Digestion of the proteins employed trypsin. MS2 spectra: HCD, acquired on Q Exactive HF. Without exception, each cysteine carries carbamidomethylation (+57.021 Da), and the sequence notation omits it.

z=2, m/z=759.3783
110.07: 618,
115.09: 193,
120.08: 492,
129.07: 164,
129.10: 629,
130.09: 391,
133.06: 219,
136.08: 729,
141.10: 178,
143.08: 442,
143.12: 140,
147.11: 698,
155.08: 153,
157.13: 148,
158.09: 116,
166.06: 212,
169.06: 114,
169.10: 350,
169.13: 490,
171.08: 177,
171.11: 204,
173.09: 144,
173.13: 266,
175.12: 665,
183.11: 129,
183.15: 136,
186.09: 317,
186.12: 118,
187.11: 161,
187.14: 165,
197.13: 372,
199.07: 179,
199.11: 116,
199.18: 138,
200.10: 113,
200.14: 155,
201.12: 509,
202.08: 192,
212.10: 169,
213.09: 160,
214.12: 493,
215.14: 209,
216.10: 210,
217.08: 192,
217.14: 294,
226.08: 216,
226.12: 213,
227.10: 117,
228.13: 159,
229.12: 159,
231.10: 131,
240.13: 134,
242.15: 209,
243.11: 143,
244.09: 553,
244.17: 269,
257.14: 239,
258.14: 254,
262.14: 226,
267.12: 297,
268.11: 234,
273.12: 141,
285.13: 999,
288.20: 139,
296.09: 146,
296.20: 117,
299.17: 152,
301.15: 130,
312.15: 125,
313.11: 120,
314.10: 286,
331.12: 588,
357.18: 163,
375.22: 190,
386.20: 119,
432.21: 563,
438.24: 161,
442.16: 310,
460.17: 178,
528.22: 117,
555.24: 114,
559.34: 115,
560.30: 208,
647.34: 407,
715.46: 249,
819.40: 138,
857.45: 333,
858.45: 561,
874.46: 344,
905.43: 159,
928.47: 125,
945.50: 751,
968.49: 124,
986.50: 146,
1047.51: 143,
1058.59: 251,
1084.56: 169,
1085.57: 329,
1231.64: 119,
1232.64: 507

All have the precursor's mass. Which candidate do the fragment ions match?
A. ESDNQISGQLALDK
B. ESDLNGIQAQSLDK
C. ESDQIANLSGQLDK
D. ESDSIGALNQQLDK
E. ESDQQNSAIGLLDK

Option C, ESDQIANLSGQLDK. Matched fragment ions of the b and y series: 5 for A, 4 for B, 10 for C, 4 for D and 6 for E.

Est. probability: 99%
Peak assignments:
y1-H2O	129.10
y1-NH3	130.09
y1	147.11
b2-H2O	199.07
b2	217.08
y2	262.14
b3-H2O	314.10
y3	375.22
b4-H2O	442.16
b4	460.17
b5-H2O	555.24
y5	560.30
y6	647.34
y8-NH3	857.45
y8	874.46
y9-NH3	928.47
y9	945.50
y10	1058.59